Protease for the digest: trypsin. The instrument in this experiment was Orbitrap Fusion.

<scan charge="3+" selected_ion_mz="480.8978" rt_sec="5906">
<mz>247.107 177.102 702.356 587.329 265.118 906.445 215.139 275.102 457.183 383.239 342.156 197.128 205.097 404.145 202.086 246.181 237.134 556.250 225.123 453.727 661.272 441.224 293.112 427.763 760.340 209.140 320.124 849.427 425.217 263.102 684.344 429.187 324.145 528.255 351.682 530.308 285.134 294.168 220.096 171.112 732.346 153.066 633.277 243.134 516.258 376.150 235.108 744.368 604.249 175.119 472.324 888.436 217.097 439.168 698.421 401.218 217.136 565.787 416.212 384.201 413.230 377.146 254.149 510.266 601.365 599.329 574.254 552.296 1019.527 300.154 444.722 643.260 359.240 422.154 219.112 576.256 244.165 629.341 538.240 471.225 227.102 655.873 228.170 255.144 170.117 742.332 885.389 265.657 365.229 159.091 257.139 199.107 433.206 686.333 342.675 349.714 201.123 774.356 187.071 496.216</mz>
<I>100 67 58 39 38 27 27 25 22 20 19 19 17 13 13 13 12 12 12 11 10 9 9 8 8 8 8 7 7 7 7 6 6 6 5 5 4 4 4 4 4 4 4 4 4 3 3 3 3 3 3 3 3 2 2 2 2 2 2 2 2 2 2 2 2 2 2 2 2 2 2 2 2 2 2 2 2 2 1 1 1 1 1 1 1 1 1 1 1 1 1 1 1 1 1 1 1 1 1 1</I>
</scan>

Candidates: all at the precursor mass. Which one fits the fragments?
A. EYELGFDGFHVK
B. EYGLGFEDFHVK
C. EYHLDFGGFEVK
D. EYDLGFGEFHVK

Best fit: A
b and y ions matched: 16 for A, 5 for B, 2 for C and 5 for D.

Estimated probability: 0.99
Fragment annotation: 228.170 -> y2-H2O | 246.181 -> y2 | 265.118 -> a2 | 265.657 -> y4²⁺ | 275.102 -> b2-H2O | 293.112 -> b2 | 294.168 -> y5²⁺ | 300.154 -> internal-ELG | 320.124 -> internal-GFD | 342.156 -> internal-GFH | 342.675 -> y6-H2O²⁺ | 351.682 -> y6²⁺ | 365.229 -> y3-H2O | 377.146 -> internal-GFDG | 383.239 -> y3 | 384.201 -> internal-FHV | 404.145 -> b3-H2O | 416.212 -> y7-H2O²⁺ | 422.154 -> b3 | 425.217 -> y7²⁺ | 433.206 -> internal-LGFD | 441.224 -> internal-GFHV | 444.722 -> y8-H2O²⁺ | 453.727 -> y8²⁺ | 457.183 -> internal-DGFH | 510.266 -> y9²⁺ | 530.308 -> y4 | 565.787 -> y10-H2O²⁺ | 574.254 -> b5-H2O | 587.329 -> y5 | 684.344 -> y6-H2O | 702.356 -> y6 | 849.427 -> y7 | 888.436 -> y8-H2O | 906.445 -> y8 | 1019.527 -> y9
Apparently also in the isolation window: RMLDLDPEIALR [z=3] - 175.119 -> y1 | 359.240 -> y3 | 472.324 -> y4 | 516.258 -> b4 | 601.365 -> y5 | 629.341 -> b5 | 698.421 -> y6 | 744.368 -> b6